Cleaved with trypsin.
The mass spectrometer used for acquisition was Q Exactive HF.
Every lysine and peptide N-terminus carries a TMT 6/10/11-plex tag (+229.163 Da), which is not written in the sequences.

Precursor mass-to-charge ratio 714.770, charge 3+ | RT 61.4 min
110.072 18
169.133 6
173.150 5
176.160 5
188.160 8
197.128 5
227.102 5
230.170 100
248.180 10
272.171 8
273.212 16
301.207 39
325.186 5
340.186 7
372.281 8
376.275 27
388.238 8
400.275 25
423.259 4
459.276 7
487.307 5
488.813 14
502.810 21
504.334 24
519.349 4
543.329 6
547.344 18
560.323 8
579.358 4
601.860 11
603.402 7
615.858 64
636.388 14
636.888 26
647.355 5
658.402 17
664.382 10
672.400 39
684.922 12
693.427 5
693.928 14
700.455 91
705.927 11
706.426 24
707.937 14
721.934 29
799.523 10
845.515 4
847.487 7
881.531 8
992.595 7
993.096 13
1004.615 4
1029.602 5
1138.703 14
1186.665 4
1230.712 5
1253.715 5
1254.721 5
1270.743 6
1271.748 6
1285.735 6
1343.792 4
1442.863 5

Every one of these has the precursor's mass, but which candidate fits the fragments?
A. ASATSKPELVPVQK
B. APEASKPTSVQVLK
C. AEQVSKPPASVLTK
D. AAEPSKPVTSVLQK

Result: A, ASATSKPELVPVQK. Ion matches (b and y): 19 for A, 3 for B, 2 for C and 3 for D.

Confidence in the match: high
Explained peaks:
169.133	int(VP-CO)
197.128	int(VP)
227.102	int(PE)
230.170	intact tag
273.212	a(1)+
301.207	b(1)+
325.186	int(PVQ)
340.186	int(PEL)
376.275	y(1)+
388.238	b(2)+
459.276	b(3)+
487.307	y(2)-NH3+
502.810	b(6)++
504.334	y(2)+
560.323	b(4)+
603.402	y(3)+
615.858	b(8)++
647.355	b(5)+
672.400	b(9)++
700.455	y(4)+
721.934	b(10)++
799.523	y(5)+
1004.615	b(6)+
1138.703	y(8)+
1230.712	b(8)+
1343.792	b(9)+
1442.863	b(10)+